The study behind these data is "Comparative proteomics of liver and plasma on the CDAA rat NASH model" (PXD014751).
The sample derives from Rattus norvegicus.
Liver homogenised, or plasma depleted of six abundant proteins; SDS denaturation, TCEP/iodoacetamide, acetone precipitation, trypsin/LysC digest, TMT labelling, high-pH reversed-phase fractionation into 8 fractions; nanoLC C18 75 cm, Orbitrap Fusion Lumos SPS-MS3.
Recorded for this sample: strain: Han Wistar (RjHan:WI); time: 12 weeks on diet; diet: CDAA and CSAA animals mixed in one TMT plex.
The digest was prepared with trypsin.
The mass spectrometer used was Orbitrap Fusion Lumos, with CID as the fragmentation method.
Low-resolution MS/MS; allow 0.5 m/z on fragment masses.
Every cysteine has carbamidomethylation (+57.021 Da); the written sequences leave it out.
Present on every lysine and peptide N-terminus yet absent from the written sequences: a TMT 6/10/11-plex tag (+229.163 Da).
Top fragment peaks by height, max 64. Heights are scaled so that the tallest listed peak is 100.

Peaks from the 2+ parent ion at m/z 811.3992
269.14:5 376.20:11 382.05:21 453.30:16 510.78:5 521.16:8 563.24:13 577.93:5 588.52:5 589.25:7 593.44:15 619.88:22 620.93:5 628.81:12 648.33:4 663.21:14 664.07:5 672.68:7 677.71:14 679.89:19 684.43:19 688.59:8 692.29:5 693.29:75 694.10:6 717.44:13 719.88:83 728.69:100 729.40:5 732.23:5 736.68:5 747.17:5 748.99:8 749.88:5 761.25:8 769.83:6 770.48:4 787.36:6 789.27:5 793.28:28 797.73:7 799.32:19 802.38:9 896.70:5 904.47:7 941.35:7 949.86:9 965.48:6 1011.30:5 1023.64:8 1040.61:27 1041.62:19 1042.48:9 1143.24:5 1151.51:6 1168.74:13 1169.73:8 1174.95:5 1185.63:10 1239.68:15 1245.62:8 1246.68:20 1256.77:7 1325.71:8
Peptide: FAGGDYTTTLEAF - 0.90
Modified residues: only the fixed ones
Molecular formula: C72[13C]4H109N14[15N]O24
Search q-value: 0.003
Protein: Bifunctional glutamate/proline--tRNA ligase (Eprs1, A0A8I6GJ92)
Protein positions: 1223-1235
Species: Rattus norvegicus
Residues whose order the peaks leave open: A2-T7, T8-L10, E11-F13
Labelled peaks: 802.38 [precursor-H2O++]; 941.35 [b7]; 1245.62 [y12]; 1256.77 [b10]